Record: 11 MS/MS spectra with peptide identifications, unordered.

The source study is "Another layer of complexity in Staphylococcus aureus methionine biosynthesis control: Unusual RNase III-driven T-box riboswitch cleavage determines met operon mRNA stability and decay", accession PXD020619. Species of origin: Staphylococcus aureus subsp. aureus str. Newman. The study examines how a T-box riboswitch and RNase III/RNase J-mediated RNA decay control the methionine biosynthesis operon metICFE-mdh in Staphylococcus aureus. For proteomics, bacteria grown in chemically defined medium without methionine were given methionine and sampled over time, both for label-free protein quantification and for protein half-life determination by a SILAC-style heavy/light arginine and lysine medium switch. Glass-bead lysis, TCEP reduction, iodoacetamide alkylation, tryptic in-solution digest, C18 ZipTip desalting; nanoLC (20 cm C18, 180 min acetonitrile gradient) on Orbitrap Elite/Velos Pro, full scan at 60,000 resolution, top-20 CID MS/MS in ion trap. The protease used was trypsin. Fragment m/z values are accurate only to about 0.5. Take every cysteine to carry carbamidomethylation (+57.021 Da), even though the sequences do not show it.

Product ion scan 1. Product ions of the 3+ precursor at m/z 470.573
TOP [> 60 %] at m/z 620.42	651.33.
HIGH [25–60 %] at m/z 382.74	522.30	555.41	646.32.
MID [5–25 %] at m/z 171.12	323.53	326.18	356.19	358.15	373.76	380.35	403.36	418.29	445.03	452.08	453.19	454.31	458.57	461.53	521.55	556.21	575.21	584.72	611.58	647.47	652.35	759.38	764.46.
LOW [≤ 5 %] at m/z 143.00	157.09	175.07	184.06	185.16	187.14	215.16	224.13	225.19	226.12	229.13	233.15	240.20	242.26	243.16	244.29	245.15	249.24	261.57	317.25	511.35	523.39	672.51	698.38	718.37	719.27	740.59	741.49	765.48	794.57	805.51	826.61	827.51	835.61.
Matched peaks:
171.12: b2
242.26: b3
323.53: b7^2
326.18: y5^2
380.35: b8^2
382.74: y6^2
418.29: y7^2 or a5
445.03: b9^2
511.35: y9^2
522.30: y4
523.39: y4 iso1
575.21: b6
584.72: y10^2
620.42: y11^2
646.32: b7
647.47: b7 iso1
651.33: y5
652.35: y5 iso1
759.38: b8
764.46: y6
765.48: y6 iso1
Candidate peptides:
- AVAFGEALENNFK [firm]
Monoisotopic mass: 1408.6987 Da
Stretches of unproven order: A1-V2, G5-E6, N10-K13

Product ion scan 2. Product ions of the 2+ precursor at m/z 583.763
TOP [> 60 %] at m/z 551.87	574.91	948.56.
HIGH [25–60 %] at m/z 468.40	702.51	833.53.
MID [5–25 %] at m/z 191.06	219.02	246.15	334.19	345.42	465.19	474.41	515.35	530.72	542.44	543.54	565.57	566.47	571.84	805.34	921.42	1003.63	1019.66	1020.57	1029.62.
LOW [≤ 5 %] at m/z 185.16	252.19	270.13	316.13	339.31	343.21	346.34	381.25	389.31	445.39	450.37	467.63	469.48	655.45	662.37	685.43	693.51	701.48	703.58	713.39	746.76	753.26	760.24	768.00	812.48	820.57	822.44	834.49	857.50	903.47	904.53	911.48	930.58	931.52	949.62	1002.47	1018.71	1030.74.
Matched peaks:
219.02: b2
246.15: y2
316.13: b3-H2O
334.19: b3
345.42: y3
465.19: b4
474.41: y4
574.91: precursor-H2O^2
685.43: y6-NH3
702.51: y6
703.58: y6 iso1
805.34: b7-NH3
822.44: b7
833.53: y7
834.49: y7 iso1
903.47: b8-H2O
921.42: b8
930.58: y8-H2O
931.52: y8-NH3
948.56: y8
949.62: y8 iso1
1019.66: y9
1020.57: b9
Candidate peptides:
- M(+15.99)ADMNNEVVK [firm]
Monoisotopic mass: 1165.5107 Da
Stretches of unproven order: none

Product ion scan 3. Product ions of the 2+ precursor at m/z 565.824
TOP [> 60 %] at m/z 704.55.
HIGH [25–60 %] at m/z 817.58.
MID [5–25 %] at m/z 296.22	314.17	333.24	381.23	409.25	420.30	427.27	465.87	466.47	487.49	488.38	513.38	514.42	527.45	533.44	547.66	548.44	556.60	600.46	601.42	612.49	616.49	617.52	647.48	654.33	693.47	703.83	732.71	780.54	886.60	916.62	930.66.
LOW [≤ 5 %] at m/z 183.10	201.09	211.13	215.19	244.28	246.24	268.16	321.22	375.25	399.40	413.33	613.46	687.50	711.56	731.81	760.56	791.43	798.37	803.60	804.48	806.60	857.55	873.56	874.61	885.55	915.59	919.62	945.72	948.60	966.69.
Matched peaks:
183.10: b2-H2O
201.09: b2
246.24: y2
296.22: b3-H2O
314.17: b3
333.24: y3
399.40: a4
409.25: b4-H2O or y8^2
420.30: y4
427.27: b4
465.87: y9^2
533.44: y5
647.48: y6
687.50: y7-NH3
693.47: b7-H2O
704.55: y7
711.56: b7
780.54: b8-H2O
817.58: y8
885.55: b9
930.66: y9
966.69: b10-H2O
Candidate peptides:
- EAIIGNLSSVK [firm]
Monoisotopic mass: 1129.6343 Da
Stretches of unproven order: E1-A2, V10-K11

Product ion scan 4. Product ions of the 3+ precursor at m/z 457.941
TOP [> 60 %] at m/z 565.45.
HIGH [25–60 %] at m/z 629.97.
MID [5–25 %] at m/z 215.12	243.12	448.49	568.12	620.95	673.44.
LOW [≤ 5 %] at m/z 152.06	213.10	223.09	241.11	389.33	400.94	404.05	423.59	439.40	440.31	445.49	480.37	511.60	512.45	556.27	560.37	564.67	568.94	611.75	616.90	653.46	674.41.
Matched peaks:
215.12: a2
243.12: b2
480.37: y8^2
565.45: y10^2
620.95: y11-H2O^2
629.97: y11^2
Candidate peptides:
- LEGLITIKDIEK [good]
Monoisotopic mass: 1370.8021 Da
Stretches of unproven order: G3-L4, I5-K12

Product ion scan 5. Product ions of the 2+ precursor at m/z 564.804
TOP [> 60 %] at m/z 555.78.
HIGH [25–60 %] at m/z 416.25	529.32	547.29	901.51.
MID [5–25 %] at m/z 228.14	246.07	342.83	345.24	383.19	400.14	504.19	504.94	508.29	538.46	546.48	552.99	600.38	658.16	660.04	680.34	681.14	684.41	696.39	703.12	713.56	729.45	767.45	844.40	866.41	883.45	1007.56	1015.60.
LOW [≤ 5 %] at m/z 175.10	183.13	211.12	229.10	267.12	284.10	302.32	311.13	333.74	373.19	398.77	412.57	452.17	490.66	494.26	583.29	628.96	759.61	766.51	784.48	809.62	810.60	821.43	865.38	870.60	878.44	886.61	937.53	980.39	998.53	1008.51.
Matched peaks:
175.10: y1
211.12: b2-NH3
246.07: y2
267.12: b3-H2O
345.24: y3
383.19: b4-NH3
400.14: b4
416.25: y4
508.29: y10^2
529.32: y5
555.78: precursor-H2O^2
600.38: y6
696.39: b7-NH3
729.45: y7
766.51: b8-H2O
767.45: b8-NH3
784.48: b8
844.40: y8
865.38: b9-H2O
866.41: b9-NH3
901.51: y9
1015.60: y10
Candidate peptides:
- LNGDEALAVAR [firm]
Monoisotopic mass: 1127.5935 Da
Stretches of unproven order: none

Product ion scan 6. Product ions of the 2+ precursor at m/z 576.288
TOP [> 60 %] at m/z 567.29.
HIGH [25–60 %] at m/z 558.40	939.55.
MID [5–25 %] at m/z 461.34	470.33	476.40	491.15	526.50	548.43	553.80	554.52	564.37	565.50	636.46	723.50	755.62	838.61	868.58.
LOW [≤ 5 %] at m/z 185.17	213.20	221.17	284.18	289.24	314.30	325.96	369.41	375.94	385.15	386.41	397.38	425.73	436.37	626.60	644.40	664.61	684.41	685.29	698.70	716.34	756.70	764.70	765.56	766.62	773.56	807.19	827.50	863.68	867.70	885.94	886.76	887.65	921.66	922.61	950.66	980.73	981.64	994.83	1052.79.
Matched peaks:
213.20: b2
436.37: y3
470.33: y8^2
548.43: y4-NH3
567.29: precursor-H2O^2
636.46: y5
716.34: b7
723.50: y6
838.61: y7
939.55: y8
Candidate peptides:
- VLTDSAEFNR [firm]
Monoisotopic mass: 1150.5619 Da
Stretches of unproven order: V1-L2, A6-E7, F8-R10

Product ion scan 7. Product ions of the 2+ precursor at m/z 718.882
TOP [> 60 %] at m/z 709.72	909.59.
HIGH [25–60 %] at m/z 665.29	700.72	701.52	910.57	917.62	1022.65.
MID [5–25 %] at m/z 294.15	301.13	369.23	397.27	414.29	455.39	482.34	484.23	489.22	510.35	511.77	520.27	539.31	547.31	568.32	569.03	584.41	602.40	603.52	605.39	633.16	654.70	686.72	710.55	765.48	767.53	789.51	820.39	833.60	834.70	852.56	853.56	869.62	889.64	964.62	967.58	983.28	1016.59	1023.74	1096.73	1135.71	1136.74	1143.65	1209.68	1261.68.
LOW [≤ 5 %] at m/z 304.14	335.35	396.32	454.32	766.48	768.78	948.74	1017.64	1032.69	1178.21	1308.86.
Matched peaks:
294.15: y2
484.23: y7^2
520.27: y4
605.39: y9^2
709.72: precursor-H2O^2
820.39: y6
917.62: b7
967.58: y7
1096.73: y8
1143.65: b9
1209.68: y9
1308.86: y10
Candidate peptides:
- KVLEFYHPEFK [good]
Monoisotopic mass: 1435.7500 Da
Stretches of unproven order: Y6-H7, P8-E9, F10-K11

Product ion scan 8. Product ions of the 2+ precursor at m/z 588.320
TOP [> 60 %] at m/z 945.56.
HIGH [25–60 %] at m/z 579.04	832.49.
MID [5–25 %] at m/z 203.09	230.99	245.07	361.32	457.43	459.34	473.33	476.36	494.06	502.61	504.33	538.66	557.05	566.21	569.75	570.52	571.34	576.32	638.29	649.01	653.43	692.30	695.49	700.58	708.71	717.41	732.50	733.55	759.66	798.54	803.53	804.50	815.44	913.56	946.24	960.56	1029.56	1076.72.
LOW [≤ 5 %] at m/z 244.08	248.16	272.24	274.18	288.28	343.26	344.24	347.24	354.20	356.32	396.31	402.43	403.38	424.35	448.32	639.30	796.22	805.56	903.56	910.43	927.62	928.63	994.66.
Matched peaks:
203.09: a2
248.16: y2
343.26: y3-H2O
361.32: y3
473.33: y8^2
476.36: y4
538.66: y9^2
579.04: precursor-H2O^2
717.41: y6
832.49: y7
910.43: b8-H2O
927.62: y8-H2O
945.56: y8
1029.56: b9
1076.72: y9
Candidate peptides:
- VMLDQIDLTK [firm]
Monoisotopic mass: 1174.6268 Da
Stretches of unproven order: Q5-I6

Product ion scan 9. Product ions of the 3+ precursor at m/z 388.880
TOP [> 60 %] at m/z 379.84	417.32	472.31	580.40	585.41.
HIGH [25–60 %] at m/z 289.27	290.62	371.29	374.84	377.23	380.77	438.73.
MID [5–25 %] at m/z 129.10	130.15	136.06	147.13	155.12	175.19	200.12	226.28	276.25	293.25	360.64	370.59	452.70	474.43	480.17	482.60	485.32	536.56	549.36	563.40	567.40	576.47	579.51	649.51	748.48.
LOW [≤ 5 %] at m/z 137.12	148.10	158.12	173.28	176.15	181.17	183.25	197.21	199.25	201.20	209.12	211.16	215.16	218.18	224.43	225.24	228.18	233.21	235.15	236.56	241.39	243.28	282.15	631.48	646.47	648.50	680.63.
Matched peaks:
129.10: y1-H2O
136.06: imm(Y)
147.13: y1
218.18: y2
228.18: b2
289.27: y3
290.62: y5^2
293.25: b5^2
374.84: b6^2
417.32: y4
438.73: b7^2
472.31: b4
474.43: b8^2
563.40: y5-NH3
567.40: b5-H2O
580.40: y5
585.41: b5
748.48: b6
Candidate peptides:
- KVDELYQAAK [firm]
Monoisotopic mass: 1163.6186 Da
Stretches of unproven order: K1-V2, D3-E4

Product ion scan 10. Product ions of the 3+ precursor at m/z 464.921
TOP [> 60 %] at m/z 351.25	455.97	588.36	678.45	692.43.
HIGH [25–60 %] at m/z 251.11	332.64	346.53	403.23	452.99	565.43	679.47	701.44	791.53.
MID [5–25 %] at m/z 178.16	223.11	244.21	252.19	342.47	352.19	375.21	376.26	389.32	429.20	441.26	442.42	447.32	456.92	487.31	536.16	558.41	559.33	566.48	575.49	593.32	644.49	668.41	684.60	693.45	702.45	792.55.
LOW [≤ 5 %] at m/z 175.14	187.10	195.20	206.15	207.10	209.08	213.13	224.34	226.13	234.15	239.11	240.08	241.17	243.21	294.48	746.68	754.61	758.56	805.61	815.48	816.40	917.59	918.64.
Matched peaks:
195.20: b2
244.21: y2
342.47: y6-H2O^2
346.53: b7^2
351.25: y6^2
403.23: b8^2
429.20: y8^2
441.26: y4-H2O
575.49: b11^2
588.36: y5
593.32: b6
668.41: y12^2
692.43: b7
693.45: b7 iso1
701.44: y6
702.45: y6 iso1
805.61: b8
Candidate peptides:
- GHEIVGVIENTPK [firm]
Monoisotopic mass: 1391.7409 Da
Stretches of unproven order: E3-V5, E9-T11, P12-K13

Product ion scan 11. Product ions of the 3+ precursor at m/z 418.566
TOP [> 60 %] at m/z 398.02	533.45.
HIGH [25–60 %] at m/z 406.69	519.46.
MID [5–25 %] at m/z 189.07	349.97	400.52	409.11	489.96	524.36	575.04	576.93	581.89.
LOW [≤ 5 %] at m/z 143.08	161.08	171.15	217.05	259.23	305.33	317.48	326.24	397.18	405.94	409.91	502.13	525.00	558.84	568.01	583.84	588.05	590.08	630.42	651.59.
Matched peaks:
161.08: a2
171.15: b2-H2O
189.07: b2
349.97: y9-H2O^3
489.96: y8^2
524.36: y9-H2O^2
533.45: y9^2
568.01: y10-H2O^2
576.93: y10^2
Candidate peptides:
- TSSTLIAYNKR [good]
Monoisotopic mass: 1252.6776 Da
Stretches of unproven order: T4-R11